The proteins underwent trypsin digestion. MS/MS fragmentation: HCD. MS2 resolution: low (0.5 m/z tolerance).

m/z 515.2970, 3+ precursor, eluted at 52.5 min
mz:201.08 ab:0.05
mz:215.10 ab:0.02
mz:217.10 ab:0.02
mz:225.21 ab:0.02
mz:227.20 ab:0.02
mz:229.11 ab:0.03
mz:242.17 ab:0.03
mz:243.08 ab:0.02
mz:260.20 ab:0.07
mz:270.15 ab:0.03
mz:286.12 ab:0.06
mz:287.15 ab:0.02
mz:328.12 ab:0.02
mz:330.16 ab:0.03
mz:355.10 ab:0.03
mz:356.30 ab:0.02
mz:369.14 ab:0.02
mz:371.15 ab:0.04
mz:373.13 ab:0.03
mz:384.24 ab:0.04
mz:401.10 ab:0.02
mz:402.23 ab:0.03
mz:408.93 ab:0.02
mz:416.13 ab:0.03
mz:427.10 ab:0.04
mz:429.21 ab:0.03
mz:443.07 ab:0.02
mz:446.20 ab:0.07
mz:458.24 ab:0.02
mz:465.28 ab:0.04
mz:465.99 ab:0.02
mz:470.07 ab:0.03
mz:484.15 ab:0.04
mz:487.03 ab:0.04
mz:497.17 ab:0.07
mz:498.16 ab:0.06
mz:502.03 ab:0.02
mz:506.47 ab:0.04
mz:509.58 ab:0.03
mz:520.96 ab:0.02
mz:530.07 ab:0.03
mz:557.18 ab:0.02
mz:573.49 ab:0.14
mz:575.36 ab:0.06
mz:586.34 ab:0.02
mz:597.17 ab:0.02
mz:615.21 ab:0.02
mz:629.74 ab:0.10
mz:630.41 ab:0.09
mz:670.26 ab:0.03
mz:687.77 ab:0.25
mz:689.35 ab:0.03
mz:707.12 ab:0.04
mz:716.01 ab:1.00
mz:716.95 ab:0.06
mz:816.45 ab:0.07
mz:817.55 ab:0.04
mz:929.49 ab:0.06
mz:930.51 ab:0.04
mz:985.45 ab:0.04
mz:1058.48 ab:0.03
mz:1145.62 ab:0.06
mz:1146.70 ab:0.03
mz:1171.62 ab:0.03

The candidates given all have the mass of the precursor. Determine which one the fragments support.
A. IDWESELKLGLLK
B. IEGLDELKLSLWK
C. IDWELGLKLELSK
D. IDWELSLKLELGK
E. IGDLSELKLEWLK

E, sequence IGDLSELKLEWLK. Matched b and y ion counts: 6 for A, 4 for B, 4 for C, 6 for D and 17 for E.

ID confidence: very strong
Fragment ions:
- 716.01: y(12)++
- 687.77: y(11)++
- 573.49: y(9)++
- 629.74: y(10)++
- 260.20: y(2)
- 446.20: y(3)
- 816.45: y(6)
- 286.12: b(3)
- 929.49: y(7)
- 1145.62: y(9)
- 575.36: y(4)
- 930.51: y(7) isotope
- 465.28: y(7)++
- 817.55: y(6) isotope
- 242.17: y(2)-H2O
- 1146.70: y(9) isotope
- 615.21: b(6)